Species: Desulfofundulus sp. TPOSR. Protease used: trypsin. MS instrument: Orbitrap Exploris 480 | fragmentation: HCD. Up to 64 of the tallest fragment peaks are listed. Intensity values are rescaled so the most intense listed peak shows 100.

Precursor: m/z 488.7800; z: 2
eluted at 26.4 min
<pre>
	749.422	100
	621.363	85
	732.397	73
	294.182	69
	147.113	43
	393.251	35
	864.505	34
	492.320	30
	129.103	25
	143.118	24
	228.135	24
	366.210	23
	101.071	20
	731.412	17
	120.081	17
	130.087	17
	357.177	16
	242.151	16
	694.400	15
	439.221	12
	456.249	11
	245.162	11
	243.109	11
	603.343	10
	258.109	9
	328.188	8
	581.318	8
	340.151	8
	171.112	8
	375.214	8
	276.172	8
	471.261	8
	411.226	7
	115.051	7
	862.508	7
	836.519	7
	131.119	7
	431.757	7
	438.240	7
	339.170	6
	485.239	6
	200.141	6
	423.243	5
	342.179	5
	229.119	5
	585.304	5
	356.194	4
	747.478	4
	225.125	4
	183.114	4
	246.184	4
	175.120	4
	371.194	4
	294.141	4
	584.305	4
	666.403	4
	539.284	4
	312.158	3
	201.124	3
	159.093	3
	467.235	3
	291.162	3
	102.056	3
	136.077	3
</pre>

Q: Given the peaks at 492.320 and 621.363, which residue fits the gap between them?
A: With a residue mass of 129.043, glutamate (E) matches the gap of 129.043.

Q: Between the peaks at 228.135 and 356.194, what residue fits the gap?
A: gap=128.059; residue=glutamine (Q); residue mass=128.059

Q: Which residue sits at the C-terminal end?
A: The residue is lysine (K).

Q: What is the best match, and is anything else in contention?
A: GGIQEVVFK - 99%

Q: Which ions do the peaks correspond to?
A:
147.113,y1
294.182,y2
393.251,y3
492.320,y4
621.363,y5
749.422,y6
375.214,y6^2
862.508,y7
431.757,y7^2
115.051,b2
228.135,b3
356.194,b4
485.239,b5
584.305,b6
129.103,y1-H2O
130.087,y1-NH3
276.172,y2-H2O
731.412,y6-H2O
732.397,y6-NH3
366.210,y6-H2O^2
423.243,y7-NH3^2
339.170,b4-NH3
200.141,a3
143.118,int(GI-CO)
171.112,int(GI)
201.124,int(EV-CO)
229.119,int(EV)
242.151,int(IQ)
258.109,int(QE)
328.188,int(EVV)
357.177,int(QEV)
371.194,int(IQE)
456.249,int(QEVV)
101.071,Q immonium
102.056,E immonium
120.081,F immonium

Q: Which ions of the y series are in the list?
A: y1, y2, y3, y4, y5, y6 and y7.